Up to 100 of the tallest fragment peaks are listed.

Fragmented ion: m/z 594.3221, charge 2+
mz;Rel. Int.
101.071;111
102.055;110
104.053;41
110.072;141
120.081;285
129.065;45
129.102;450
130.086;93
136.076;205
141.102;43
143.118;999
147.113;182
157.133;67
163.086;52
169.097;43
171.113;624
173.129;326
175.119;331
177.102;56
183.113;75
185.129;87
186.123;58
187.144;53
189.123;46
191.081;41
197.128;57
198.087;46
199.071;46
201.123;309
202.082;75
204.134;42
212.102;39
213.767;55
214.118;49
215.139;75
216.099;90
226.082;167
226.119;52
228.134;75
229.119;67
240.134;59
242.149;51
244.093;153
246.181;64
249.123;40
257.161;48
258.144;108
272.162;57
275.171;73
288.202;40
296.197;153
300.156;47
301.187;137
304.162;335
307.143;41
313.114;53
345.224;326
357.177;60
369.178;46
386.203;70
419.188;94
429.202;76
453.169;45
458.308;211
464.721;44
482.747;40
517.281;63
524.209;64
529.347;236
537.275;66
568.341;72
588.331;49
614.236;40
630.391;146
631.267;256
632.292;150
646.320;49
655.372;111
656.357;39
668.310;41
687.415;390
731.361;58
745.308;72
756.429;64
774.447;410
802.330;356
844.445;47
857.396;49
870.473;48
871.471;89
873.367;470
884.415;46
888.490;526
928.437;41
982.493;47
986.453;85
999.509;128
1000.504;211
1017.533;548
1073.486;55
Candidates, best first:
1) AVENSGTAIGIR: almost certain
Modifications: none; Theoretical neutral mass: 1186.6306 Da; Mass error: -0.8 ppm; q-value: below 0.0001; Protein: Proteasome subunit alpha type (DPMN_084568, A0A9D3YB09); Position in protein: 30-41; Measured neutral mass: 1186.630 Da; Residues whose order the peaks leave open: A1-V2
Explained peaks:
102.06: imm(E)
143.12: a2
157.13: int AI-CO
171.11: b2
175.12: y1
185.13: int AI
202.08: int NS
216.10: int EN-CO
226.08: int EN-H2O
229.12: int VE
242.15: int AIG
244.09: int EN
272.16: a3
288.20: y2
300.16: b3
345.22: y3
458.31: y4
529.35: y5
630.39: y6
687.42: y7
756.43: y8-H2O
774.45: y8
870.47: y9-H2O
871.47: y9-NH3
888.49: y9
1000.50: y10-NH3
1017.53: y10
Likely interfering peptide: LSIAGNPDDER (2+, m/z 593.79): b2 201.12, y2 304.16, y3 419.19, y5 631.27, y6 745.31, y7 802.33, y8 873.37, y9 986.45, y10 1073.49

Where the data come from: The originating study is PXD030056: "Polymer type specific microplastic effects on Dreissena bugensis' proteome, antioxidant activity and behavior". organism=Dreissena rostriformis bugensis. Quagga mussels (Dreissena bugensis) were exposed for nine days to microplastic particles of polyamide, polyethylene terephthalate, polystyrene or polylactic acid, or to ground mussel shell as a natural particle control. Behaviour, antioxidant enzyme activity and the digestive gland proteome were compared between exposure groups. Sample details: material: digestive gland. The digest was prepared with trypsin. Data acquired on Q Exactive HF-X.